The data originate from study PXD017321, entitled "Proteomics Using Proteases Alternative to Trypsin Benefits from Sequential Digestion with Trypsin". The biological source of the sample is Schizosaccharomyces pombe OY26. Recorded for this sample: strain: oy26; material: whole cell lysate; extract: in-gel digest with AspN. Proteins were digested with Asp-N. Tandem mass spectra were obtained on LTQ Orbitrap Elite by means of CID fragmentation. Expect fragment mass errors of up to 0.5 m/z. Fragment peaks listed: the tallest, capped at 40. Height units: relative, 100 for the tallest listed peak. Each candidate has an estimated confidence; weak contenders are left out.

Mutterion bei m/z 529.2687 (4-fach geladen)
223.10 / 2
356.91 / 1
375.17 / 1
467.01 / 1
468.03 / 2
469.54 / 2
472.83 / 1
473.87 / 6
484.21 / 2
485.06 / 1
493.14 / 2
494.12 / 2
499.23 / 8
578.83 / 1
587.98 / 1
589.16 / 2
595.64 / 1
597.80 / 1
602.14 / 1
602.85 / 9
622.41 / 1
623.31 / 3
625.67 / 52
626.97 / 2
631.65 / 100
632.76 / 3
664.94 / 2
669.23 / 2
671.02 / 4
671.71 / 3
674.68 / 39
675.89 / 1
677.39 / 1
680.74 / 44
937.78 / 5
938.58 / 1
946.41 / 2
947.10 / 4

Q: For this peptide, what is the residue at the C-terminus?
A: Residue: glycine (G).

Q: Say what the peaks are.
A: 223.10: y2 +FG, 946.41: b17 2+, 631.65: b17 3+, 680.74: b18 3+ +F, 674.68: b6 or b18-H2O 3+

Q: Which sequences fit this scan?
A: {"DTLKESFERARSEALASFG": "95%"}

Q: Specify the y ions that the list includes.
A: y2.

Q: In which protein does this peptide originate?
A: Pyruvate carboxylase (pyr1, Q9UUE1), residues 209 to 227.